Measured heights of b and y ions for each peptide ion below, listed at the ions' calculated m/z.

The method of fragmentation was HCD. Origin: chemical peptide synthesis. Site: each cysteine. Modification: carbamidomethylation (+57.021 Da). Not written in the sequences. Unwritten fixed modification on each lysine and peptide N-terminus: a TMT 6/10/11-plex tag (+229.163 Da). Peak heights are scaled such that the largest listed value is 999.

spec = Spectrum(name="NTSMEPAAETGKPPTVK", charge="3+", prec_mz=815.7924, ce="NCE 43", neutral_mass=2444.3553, mass=[337.23, 344.21, 376.28, 385.75, 445.26, 475.34, 532.29, 564.38, 576.39, 592.89, 643.42, 663.33, 673.44, 707.94, 743.46, 770.50, 792.38, 827.50, 838.44, 889.43, 960.47, 1031.50, 1127.76, 1160.55, 1184.78, 1261.59, 1285.82, 1318.61], height=[110, 569, 799, 100, 310, 300, 539, 30, 230, 40, 40, 320, 460, 10, 20, 999, 579, 60, 70, 70, 110, 70, 10, 50, 10, 20, 10, 40], assignment=["y4^2+", "b1", "y1", "y5^2+", "b2", "y2", "b3", "y6^2+", "y3", "y7^2+", "y8^2+", "b4", "y4", "y9^2+", "y10^2+", "y5", "b5", "y12^2+", "b12^2+", "b6", "b7", "b8", "y6", "b9", "y7", "b10", "y8", "b11"])

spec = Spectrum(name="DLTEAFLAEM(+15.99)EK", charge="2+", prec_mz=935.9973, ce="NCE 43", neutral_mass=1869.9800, mass=[345.20, 376.28, 458.28, 505.32, 559.33, 688.37, 759.41, 906.48, 1019.56, 1090.60, 1219.64], height=[999, 390, 350, 170, 310, 669, 639, 370, 170, 80, 30], assignment=["b1", "y1", "b2", "y2", "b3", "b4", "b5", "b6", "b7", "b8", "b9"])

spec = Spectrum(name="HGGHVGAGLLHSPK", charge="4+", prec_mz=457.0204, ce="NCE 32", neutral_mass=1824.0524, mass=[237.17, 280.68, 309.67, 349.21, 359.20, 367.23, 376.28, 387.71, 405.76, 422.57, 423.23, 424.25, 451.58, 451.74, 473.33, 481.27, 490.81, 508.29, 526.33, 554.84, 560.36, 564.83, 604.37, 618.33, 633.36, 697.42, 717.40, 810.50, 902.48, 1015.56, 1128.65], height=[160, 30, 529, 100, 130, 50, 280, 90, 30, 100, 140, 50, 60, 689, 999, 220, 20, 649, 20, 190, 400, 330, 70, 250, 20, 110, 30, 20, 20, 20, 10], assignment=["y2^2+", "y3^2+", "b4^2+", "y4^2+", "b5^2+", "b1", "y1", "b6^2+", "y5^2+", "b11^3+", "b7^2+", "b2", "b12^3+", "b8^2+", "y2", "b3", "y7^2+", "b9^2+", "y8^2+", "y9^2+", "y3", "b10^2+", "y10^2+", "b4", "b11^2+", "y4", "b5", "y5", "b8", "b9", "b10"])

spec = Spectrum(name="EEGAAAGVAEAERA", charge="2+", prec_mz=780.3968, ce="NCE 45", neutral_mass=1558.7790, mass=[246.16, 359.21, 375.20, 446.24, 488.26, 545.28, 575.28, 616.31, 646.32, 687.35, 745.38, 758.39, 802.41, 815.41, 873.44, 914.48, 944.48, 985.52, 1072.54, 1114.56, 1201.58], height=[390, 569, 280, 350, 380, 340, 70, 549, 60, 659, 120, 310, 130, 999, 100, 190, 110, 70, 120, 50, 90], assignment=["y2", "b1", "y3", "y4", "b2", "b3", "y5", "b4", "y6", "b5", "y7", "b6", "y8", "b7", "y9", "b8", "y10", "b9", "y12", "b10", "y13"])

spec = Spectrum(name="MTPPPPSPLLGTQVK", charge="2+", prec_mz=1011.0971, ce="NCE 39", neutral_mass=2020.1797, mass=[361.21, 376.28, 462.26, 475.34, 542.85, 559.31, 586.37, 603.40, 634.89, 656.36, 683.42, 704.45, 731.95, 761.47, 780.47, 874.56, 937.50, 987.64, 1084.69, 1171.72, 1268.78, 1365.83, 1462.88, 1559.94], height=[769, 390, 999, 210, 80, 70, 40, 150, 60, 60, 899, 110, 350, 400, 340, 200, 60, 40, 400, 100, 300, 529, 250, 140], assignment=["b1", "y1", "b2", "y2", "y8^2+", "b3", "y9^2+", "y3", "y10^2+", "b4", "y11^2+", "y4", "y12^2+", "y5", "y13^2+", "y6", "b7", "y7", "y8", "y9", "y10", "y11", "y12", "y13"])

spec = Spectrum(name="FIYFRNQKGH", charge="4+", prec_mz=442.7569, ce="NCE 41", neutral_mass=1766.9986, mass=[156.08, 213.10, 285.68, 377.24, 406.73, 478.78, 484.78, 490.32, 519.31, 535.80, 538.32, 558.32, 570.36, 599.83, 639.85, 653.39, 696.39, 800.45, 812.46, 1198.66], height=[999, 230, 20, 709, 20, 70, 30, 380, 50, 50, 70, 70, 30, 30, 80, 140, 40, 30, 10, 10], assignment=["y1", "y2", "y3^2+", "b1", "y5^2+", "b5^2+", "y6^2+", "b2", "b8^3+", "b6^2+", "b9^3+", "y7^2+", "y3", "b7^2+", "y8^2+", "b3", "y9^2+", "b4", "y5", "b7"])

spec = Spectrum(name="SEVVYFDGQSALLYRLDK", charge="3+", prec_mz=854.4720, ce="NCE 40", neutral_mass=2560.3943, mass=[317.20, 376.28, 380.75, 446.24, 462.28, 491.30, 518.82, 545.31, 575.36, 604.39, 610.88, 644.38, 654.40, 718.43, 746.94, 760.49, 804.45, 807.45, 877.99, 923.55, 954.51, 959.52, 1009.05, 1036.64, 1058.59, 1069.54, 1093.57, 1126.56, 1149.72, 1220.76, 1254.62, 1307.79, 1341.65, 1412.69, 1492.87, 1525.77, 1607.90, 1754.96, 1918.03], height=[280, 869, 10, 999, 40, 210, 20, 819, 20, 220, 30, 869, 30, 20, 280, 30, 30, 490, 50, 40, 150, 70, 30, 50, 20, 250, 30, 80, 40, 40, 40, 70, 30, 30, 90, 20, 40, 40, 20], assignment=["b1", "y1", "y4^2+", "b2", "y5^2+", "y2", "y6^2+", "b3", "y7^2+", "y3", "y8^2+", "b4", "y9^2+", "y10^2+", "y11^2+", "y4", "y12^2+", "b5", "y13^2+", "y5", "b6", "y14^2+", "y15^2+", "y6", "y16^2+", "b7", "b17^2+", "b8", "y7", "y8", "b9", "y9", "b10", "b11", "y11", "b12", "y12", "y13", "y14"])

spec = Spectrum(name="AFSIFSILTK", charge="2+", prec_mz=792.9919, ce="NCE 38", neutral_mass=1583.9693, mass=[301.21, 376.28, 448.28, 477.32, 535.31, 590.41, 648.39, 703.49, 790.52, 795.46, 882.49, 937.59, 995.58, 1050.68, 1108.66, 1137.71, 1209.71, 1284.78], height=[749, 999, 490, 759, 889, 909, 659, 240, 470, 390, 699, 599, 310, 80, 240, 240, 90, 230], assignment=["b1", "y1", "b2", "y2", "b3", "y3", "b4", "y4", "y5", "b5", "b6", "y6", "b7", "y7", "b8", "y8", "b9", "y9"])

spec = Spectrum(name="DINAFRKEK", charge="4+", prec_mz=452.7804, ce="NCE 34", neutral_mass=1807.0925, mass=[345.20, 376.28, 412.93, 431.79, 435.27, 450.95, 458.28, 473.77, 478.28, 488.64, 505.32, 572.32, 643.36, 790.43], height=[599, 360, 50, 699, 160, 80, 450, 100, 80, 999, 220, 519, 270, 60], assignment=["b1", "y1", "y6^3+", "y3^2+", "b7^3+", "y7^3+", "b2", "b6^2+", "b8^3+", "y8^3+", "y2", "b3", "b4", "b5"])

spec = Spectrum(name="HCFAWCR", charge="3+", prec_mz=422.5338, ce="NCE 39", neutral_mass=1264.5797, mass=[175.12, 184.12, 264.13, 335.15, 337.67, 367.23, 521.23, 527.26, 592.27, 674.33, 739.33, 745.37, 899.37], height=[290, 180, 200, 270, 20, 999, 360, 310, 410, 40, 100, 20, 20], assignment=["y1", "b1^2+", "b2^2+", "y2", "b3^2+", "b1", "y3", "b2", "y4", "b3", "y5", "b4", "y6"])

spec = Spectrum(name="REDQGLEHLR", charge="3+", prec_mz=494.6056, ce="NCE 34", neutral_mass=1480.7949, mass=[175.12, 193.64, 213.13, 258.16, 288.20, 315.67, 379.70, 408.21, 425.26, 464.76, 529.28, 554.30, 597.81, 630.34, 654.35, 667.39, 724.41, 852.47, 1057.55], height=[265, 10, 20, 20, 31, 999, 51, 20, 102, 31, 204, 82, 245, 51, 102, 20, 61, 235, 31], assignment=["y1", "b1^2+", "y3^2+", "b2^2+", "y2", "b3^2+", "b4^2+", "b5^2+", "y3", "b6^2+", "b7^2+", "y4", "b8^2+", "b3", "b9^2+", "y5", "y6", "y7", "b7"])

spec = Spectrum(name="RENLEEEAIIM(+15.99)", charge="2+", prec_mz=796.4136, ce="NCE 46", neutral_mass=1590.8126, mass=[166.05, 279.14, 386.27, 436.25, 500.77, 515.31, 565.29, 592.30, 600.81, 629.36, 742.44, 871.48, 1000.53, 1129.57, 1200.61], height=[999, 240, 180, 719, 859, 110, 949, 10, 180, 130, 110, 380, 539, 769, 160], assignment=["y1", "y2", "b1", "b5^2+", "b6^2+", "b2", "b7^2+", "y5", "b8^2+", "b3", "b4", "b5", "b6", "b7", "b8"])

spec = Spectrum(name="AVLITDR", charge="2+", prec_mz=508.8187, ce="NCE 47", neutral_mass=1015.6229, mass=[175.12, 290.15, 301.21, 391.19, 400.28, 504.28, 513.36, 617.36, 626.44, 716.43], height=[999, 60, 460, 70, 679, 50, 559, 60, 70, 50], assignment=["y1", "y2", "b1", "y3", "b2", "y4", "b3", "y5", "b4", "y6"])

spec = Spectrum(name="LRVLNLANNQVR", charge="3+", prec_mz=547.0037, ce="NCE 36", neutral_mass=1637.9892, mass=[175.12, 250.18, 274.19, 299.72, 343.25, 356.26, 402.25, 407.73, 413.28, 469.82, 505.34, 516.29, 562.36, 619.38, 630.33, 648.88, 683.41, 701.37, 711.51, 732.95, 814.45, 928.50, 938.63, 1009.67, 1041.58, 1123.71, 1140.65, 1237.76, 1365.82], height=[889, 290, 120, 60, 60, 70, 100, 20, 470, 529, 509, 240, 679, 679, 819, 40, 609, 999, 30, 210, 330, 290, 60, 60, 170, 50, 130, 80, 30], assignment=["y1", "b2^2+", "y2", "b3^2+", "b1", "b4^2+", "y3", "y7^2+", "b5^2+", "b6^2+", "b7^2+", "y4", "b8^2+", "b9^2+", "y5", "y11^2+", "b10^2+", "y6", "b4", "b11^2+", "y7", "y8", "b6", "b7", "y9", "b8", "y10", "b9", "b10"])